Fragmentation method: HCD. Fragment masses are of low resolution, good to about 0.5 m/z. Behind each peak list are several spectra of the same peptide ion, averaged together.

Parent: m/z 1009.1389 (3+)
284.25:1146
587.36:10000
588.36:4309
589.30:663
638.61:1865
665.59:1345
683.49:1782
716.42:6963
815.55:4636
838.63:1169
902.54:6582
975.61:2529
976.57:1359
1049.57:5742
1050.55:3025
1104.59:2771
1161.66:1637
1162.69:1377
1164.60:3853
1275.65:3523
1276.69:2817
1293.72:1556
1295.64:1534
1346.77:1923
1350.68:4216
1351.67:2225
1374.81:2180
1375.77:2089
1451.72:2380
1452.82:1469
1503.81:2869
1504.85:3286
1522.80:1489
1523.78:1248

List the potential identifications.
1. IRGLDKEYEGNVEATGEDFSVEPADER, probability 99%

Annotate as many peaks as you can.
587.36 -> y5; 588.36 -> y5 isotope; 638.61 -> b11++; 665.59 -> b6-H2O; 683.49 -> b6; 716.42 -> y6; 815.55 -> y7; 838.63 -> b15++; 902.54 -> y8; 975.61 -> b8; 976.57 -> b8 isotope; 1049.57 -> y9; 1050.55 -> y9 isotope; 1104.59 -> b9; 1161.66 -> b10; 1162.69 -> b10 isotope; 1164.60 -> y10; 1275.65 -> b11; 1276.69 -> b11 isotope; 1293.72 -> y11 or y23++; 1346.77 -> a12; 1350.68 -> y12; 1351.67 -> y12 isotope; 1374.81 -> b12; 1375.77 -> b12 isotope; 1451.72 -> y13; 1452.82 -> y13 isotope; 1503.81 -> b13; 1504.85 -> b13 isotope; 1522.80 -> y14; 1523.78 -> y14 isotope